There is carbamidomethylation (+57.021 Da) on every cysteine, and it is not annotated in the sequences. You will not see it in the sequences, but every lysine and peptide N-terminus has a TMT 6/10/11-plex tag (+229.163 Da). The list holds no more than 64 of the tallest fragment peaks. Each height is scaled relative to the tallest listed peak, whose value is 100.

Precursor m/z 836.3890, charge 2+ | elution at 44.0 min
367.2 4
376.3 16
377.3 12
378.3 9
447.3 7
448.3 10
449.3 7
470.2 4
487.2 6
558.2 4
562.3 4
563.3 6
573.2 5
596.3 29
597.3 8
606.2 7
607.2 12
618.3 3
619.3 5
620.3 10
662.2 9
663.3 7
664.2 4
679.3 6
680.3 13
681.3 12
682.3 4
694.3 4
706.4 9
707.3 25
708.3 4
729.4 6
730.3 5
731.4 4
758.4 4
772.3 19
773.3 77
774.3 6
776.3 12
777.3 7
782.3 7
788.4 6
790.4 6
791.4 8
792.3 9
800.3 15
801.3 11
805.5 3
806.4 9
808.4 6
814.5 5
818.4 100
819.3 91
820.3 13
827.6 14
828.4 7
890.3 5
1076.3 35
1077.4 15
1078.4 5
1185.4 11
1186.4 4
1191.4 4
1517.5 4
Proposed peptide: NHDGECTAAPTNR
Match probability: 90%
Formula: C63[13C]4H107N22[15N]O25S
Calculated monoisotopic mass: 1670.7634 Da
Error: +0.0 ppm
Share of listed intensity explained: 18%
Bond coverage: 5 of 12
Precursor neutral mass: 1670.763 Da
Order not shown by the fragments: N1-H2, G4-E5, C6-A8, P10-R13
Peaks accounted for: 470.2 y4-NH3, 487.2 y4, 558.2 y5, 596.3 b3, 597.3 b3 iso1, 782.3 b5, 827.6 precursor-H2O++, 890.3 y8, 1076.3 y10, 1077.4 y10 iso1, 1185.4 b9, 1186.4 b9 iso1, 1191.4 y11

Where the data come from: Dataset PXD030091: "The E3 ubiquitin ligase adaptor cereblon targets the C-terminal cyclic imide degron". Species in the dataset: Homo sapiens and Bos taurus. Digestion protease: trypsin. Spectra were recorded on Orbitrap Fusion Lumos using CID fragmentation. The fragment scans are low resolution (about ±0.5 m/z).